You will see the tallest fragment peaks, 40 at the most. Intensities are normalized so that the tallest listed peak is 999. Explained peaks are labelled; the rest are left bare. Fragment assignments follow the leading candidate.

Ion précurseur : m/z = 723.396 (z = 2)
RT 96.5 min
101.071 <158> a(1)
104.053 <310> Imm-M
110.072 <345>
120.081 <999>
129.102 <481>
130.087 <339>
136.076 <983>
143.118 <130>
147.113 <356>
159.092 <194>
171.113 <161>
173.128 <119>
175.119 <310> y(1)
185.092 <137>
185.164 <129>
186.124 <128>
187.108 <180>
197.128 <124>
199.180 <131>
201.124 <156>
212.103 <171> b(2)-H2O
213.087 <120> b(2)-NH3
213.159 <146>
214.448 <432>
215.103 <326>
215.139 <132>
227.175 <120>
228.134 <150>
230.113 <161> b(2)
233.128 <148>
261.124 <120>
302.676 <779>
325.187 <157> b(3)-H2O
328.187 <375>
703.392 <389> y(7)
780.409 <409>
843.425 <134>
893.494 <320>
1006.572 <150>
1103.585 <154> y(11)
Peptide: QTIADTLGIGGIMR - 90%
PTMs: none | Molecular formula: C61H108N18O20S | Explained intensity: 18% | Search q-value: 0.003 | Precursor neutral mass: 1444.777 Da | Order not fixed by the main ion series: Q1-T2, A4-L7, G8-M13

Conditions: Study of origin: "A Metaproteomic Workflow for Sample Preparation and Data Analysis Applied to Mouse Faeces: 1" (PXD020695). Sample details: organism: mouse gut metagenome; material: faeces. Digest: trypsin. How were the spectra acquired? On Q Exactive HF, using HCD.